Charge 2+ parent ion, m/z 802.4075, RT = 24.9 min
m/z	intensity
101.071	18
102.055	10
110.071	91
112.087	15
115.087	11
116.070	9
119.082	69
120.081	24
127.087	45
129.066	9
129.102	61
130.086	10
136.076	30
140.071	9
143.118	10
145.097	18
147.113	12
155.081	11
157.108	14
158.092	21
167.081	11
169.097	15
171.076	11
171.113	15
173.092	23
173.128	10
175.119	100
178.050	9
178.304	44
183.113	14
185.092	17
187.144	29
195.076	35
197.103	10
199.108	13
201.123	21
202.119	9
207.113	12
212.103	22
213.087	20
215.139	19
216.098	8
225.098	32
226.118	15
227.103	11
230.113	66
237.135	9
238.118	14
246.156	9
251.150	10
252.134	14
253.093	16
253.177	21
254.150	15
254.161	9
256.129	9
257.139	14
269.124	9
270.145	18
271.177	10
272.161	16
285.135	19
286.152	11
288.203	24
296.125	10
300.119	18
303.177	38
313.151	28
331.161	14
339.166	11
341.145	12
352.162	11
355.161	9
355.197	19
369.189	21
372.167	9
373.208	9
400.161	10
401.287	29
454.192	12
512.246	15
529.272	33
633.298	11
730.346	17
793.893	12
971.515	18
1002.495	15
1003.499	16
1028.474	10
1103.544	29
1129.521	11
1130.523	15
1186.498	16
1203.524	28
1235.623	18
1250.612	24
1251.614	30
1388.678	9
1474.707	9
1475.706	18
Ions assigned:
| m/z | ion |
|---|---|
| 175.119 | y1 |
| 136.076 | Imm-Y |
| 401.287 | y3 |
| 1203.524 | b10 |
| 288.203 | y2 |
| 158.092 | y1-NH3 |
| 369.189 | b3 |
| 101.071 | Imm-Q |
| 1235.623 | y10 |
| 971.515 | y8 |
| 730.346 | b6 |
| 1186.498 | b10-NH3 |
| 112.087 | Imm-R-NH3 |
| 157.108 | y1-H2O |
| 793.893 | parent-NH3 2+ |
| 633.298 | b5 |
| 352.162 | b3-NH3 |
| 102.055 | Imm-E |
| 271.177 | y2-NH3 |
| 237.135 | b2-NH3 |
| 254.161 | b2 |
Interpretation: RPDYTPTEQDILR
Confidence in the match: 0.99
PTMs: none
Chemical formula: C69H110N20O24
Precursor mass error: +0.2 ppm
Source protein: Guanine nucleotide-binding protein G(s) subunit alpha (O3P69_017937, A0AAW0THT4)
Position in protein: 172-184

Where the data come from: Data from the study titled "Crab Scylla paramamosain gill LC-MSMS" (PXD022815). The sample analysed here came from Scylla paramamosain. Gill proteins extracted with 8 M urea and sonication, cleaned up, separated by SDS-PAGE in five fractions, in-gel trypsin digestion, fractions pooled; C18 nanoLC with 194 min gradient on Orbitrap Fusion Lumos, DDA HCD; MaxQuant LFQ. For digestion, trypsin was used. The measurements used Orbitrap Fusion Lumos as the mass spectrometer and HCD for fragmentation.